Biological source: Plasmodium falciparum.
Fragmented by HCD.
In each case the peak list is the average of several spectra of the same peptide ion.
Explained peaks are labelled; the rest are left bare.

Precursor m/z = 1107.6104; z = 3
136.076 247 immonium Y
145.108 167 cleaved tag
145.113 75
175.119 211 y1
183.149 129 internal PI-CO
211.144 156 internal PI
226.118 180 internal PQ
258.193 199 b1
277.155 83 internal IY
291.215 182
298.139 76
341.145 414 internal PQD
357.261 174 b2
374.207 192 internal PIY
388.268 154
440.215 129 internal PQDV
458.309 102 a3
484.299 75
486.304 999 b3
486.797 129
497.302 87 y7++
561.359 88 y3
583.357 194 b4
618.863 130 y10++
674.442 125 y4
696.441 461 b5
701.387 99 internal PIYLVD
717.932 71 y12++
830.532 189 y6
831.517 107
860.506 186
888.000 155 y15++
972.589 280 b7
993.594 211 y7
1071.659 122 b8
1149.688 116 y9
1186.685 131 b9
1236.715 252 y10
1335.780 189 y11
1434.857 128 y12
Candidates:
1) [iTRAQ4plex]-LVEPIYLVDISC[Carbamidomethyl]PQDVVSGVYGVLNK[iTRAQ4plex]R | 0.99
Formula: C145[13C]6H246N36[15N]2O43S | Monoisotopic mass: 3319.8094 Da | Matched intensity: 87% | Backbone bonds with an ion: 18 of 26